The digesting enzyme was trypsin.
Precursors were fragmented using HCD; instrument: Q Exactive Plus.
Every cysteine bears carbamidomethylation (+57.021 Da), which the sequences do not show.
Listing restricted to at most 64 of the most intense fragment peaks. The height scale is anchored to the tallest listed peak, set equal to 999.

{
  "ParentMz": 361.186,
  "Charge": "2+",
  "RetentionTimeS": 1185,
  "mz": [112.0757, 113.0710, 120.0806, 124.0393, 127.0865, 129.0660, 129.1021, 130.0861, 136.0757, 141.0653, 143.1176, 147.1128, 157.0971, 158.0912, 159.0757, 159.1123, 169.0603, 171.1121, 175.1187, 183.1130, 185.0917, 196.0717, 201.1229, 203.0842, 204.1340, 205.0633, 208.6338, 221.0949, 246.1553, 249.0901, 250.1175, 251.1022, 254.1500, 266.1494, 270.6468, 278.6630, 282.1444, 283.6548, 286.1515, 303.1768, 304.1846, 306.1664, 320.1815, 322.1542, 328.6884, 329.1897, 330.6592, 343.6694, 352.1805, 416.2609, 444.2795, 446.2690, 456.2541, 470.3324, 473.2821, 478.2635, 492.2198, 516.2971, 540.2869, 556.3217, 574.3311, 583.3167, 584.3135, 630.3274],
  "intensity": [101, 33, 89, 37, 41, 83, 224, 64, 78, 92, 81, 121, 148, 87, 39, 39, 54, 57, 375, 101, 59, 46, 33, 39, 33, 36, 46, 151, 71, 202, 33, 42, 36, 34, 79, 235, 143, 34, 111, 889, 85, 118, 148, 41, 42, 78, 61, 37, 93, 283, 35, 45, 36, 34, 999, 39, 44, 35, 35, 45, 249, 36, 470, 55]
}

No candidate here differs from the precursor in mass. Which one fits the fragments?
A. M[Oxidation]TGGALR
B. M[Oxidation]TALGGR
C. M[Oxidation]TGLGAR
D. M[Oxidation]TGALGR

C, M[Oxidation]TGLGAR. The b and y ions that match come to 6 for A, 4 for B, 8 for C and 6 for D.

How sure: very strong
What each peak is: 129.0660 (internal-GA) | 141.0653 (internal-TG-18) | 143.1176 (internal-GL-28) | 158.0912 (y1-17) | 159.0757 (internal-TG) | 171.1121 (internal-GL) | 175.1187 (y1) | 185.0917 (b2-64) | 208.6338 (y4^2) | 221.0949 (a2) | 246.1553 (y2) | 249.0901 (b2) | 278.6630 (y6-18^2) | 286.1515 (y3-17) | 303.1768 (y3) | 329.1897 (p-64^2) | 352.1805 (p-18^2) | 416.2609 (y4) | 456.2541 (y5-17) | 473.2821 (y5) | 556.3217 (y6-18) | 574.3311 (y6)